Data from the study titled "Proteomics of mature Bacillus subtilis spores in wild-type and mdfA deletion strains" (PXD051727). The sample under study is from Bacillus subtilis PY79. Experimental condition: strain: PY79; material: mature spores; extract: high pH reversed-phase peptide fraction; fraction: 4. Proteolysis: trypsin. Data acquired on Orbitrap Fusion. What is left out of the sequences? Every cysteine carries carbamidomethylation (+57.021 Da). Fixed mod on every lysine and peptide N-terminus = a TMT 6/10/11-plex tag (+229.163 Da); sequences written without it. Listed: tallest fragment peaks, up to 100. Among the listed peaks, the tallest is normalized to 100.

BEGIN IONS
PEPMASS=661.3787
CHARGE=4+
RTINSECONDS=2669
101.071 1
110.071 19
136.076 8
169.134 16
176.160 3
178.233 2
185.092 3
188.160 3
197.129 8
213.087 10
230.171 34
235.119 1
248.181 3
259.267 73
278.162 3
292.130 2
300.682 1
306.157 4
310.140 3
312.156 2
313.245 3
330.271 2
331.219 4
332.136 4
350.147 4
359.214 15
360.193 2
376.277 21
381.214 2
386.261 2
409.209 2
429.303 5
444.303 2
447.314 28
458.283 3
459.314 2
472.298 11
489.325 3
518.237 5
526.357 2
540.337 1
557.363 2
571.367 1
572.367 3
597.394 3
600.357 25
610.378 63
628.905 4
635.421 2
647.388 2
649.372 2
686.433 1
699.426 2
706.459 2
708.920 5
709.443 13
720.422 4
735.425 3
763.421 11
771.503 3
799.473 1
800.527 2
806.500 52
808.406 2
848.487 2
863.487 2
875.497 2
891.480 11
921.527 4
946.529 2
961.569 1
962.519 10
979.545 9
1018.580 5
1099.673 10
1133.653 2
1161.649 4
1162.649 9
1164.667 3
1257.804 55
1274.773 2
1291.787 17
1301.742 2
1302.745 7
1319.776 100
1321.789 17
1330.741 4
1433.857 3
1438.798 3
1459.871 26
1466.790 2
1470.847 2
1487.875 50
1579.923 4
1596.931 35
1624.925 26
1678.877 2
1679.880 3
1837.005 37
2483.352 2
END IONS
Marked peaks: y1 at 376.277 | y2 at 447.314 | y3 at 610.378 | y4 at 709.443 | y5 at 806.500 | y6 at 921.527 | y7 at 1018.580 | b1 at 359.214 | b2 at 472.298 | b3 at 600.357 | b4 at 763.421 | b5 at 891.480 | b6 at 962.519 | b7 at 1319.776 | b8++ at 708.920 | b9 at 1487.875 | b10 at 1624.925 | b12 at 1837.005 | y2-H2O at 429.303 | y16-H2O++ at 1133.653 | b7-NH3 at 1302.745 | b9-NH3 at 1470.847 | b9-H2O++ at 735.425 | a1 at 331.219 | a2 at 444.303 | a3 at 572.367 | a5 at 863.487 | a7 at 1291.787 | a9 at 1459.871 | a10 at 1596.931 | int(PV-CO) at 169.134 | int(PD-CO) at 185.092 | int(PV) at 197.129 | int(PD) at 213.087 | int(HP) at 235.119 | int(QY) at 292.130 | int(PAH) at 306.157 | int(PDP) at 310.140 | int(DPV) at 312.156 | int(HPD) at 350.147 | int(PVY) at 360.193 | int(PDPV) at 409.209 | int(PAHPD) at 518.237 | int(AKP) at 526.357 | int(QAK) at 557.363 | int(AKPA) at 597.394 | int(YQAK) at 720.422 | Q immonium at 101.071 | H immonium at 110.071 | Y immonium at 136.076 | tag ion at 230.171
Peptide call: ELQYQAKPAHPDPVYAK (99%)
Mods: only the fixed ones
Elemental formula: C114[13C]12H195N26[15N]3O32
Calculated mass: 2641.4837 Da
Intensity explained: 73%
Bonds covered: 16 of 16
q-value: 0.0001
Protein's organism: Bacillus subtilis
Residues whose order the peaks leave open: none